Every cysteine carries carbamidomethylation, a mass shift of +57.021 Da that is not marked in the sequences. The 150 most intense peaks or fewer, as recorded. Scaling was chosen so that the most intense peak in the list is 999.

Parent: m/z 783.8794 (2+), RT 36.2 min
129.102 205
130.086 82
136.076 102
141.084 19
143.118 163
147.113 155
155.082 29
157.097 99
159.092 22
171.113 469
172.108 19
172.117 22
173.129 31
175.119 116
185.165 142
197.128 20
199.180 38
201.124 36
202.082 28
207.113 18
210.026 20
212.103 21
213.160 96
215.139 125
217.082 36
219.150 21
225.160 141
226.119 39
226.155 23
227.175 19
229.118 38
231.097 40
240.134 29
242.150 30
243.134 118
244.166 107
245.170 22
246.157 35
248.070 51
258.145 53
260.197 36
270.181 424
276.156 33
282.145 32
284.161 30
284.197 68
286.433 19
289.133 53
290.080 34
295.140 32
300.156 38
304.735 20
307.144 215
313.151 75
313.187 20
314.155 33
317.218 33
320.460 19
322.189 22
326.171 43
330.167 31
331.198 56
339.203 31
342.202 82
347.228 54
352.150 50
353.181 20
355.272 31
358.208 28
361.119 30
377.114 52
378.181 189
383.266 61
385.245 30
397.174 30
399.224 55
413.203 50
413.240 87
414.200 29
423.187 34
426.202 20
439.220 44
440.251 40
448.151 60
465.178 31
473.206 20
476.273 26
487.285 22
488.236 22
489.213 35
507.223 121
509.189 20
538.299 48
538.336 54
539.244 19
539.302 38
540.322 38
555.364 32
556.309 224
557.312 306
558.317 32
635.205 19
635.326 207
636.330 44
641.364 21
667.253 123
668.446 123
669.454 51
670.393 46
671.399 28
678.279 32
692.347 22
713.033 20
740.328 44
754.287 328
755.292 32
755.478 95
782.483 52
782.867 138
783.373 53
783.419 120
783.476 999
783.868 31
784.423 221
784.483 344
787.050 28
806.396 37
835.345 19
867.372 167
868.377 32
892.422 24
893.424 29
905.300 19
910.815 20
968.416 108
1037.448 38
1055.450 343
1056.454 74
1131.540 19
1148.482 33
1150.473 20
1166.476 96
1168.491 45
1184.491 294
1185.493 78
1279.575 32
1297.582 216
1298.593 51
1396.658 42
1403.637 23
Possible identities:
1) VAVLESTLSCEACK (prob. 99%)
PTMs: only the fixed ones
Elemental formula: C64H111N17O24S2
Theoretical neutral mass: 1565.7429 Da
Mass error: +0.8 ppm
Explained intensity: 47%
Cleavages seen: 12 of 13
Peak annotations: y1-H2O 129.102, y1-NH3 130.086, a2 143.118, y1 147.113, b2 171.113, b2 isotope 172.117, int. LS-CO 173.129, int. VL-CO 185.165, int. TL-H2O 197.128, int. LS 201.124, int. VL 213.160, int. TL 215.139, int. ES 217.082, int. LE 243.134, int. SC 248.070, b3 270.181, int. AVL 284.197, y2-H2O 289.133, int. CE 290.080, y2 307.144, int. LES 330.167, int. VLE 342.202, a4 355.272, int. CEA 361.119, int. SCE 377.114, y3 378.181, b4 383.266, int. AVLE 413.240, int. SCEA 448.151, y4-H2O 489.213, y4 507.223, y5 667.253, y6 754.287, y6 isotope 755.292, y7 867.372, y7 isotope 868.377, y8 968.416, y9-H2O 1037.448, y9 1055.450, y9 isotope 1056.454, y10-H2O 1166.476, y10 1184.491, y10 isotope 1185.493, y11-H2O 1279.575, y11 1297.582, y11 isotope 1298.593, y12 1396.658

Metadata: The sample originates from Homo sapiens. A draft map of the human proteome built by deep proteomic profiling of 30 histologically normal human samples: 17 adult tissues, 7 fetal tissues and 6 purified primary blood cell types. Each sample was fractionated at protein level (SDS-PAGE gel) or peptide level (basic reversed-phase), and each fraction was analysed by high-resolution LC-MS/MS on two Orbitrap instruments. Experimental condition: clinical group: histologically normal; time: adult; material: monocytes; extract: basic reversed-phase peptide fractionation; method: basic reversed-phase fractionation, LTQ Orbitrap Elite; fraction: 11. The experiment used HCD for fragmentation.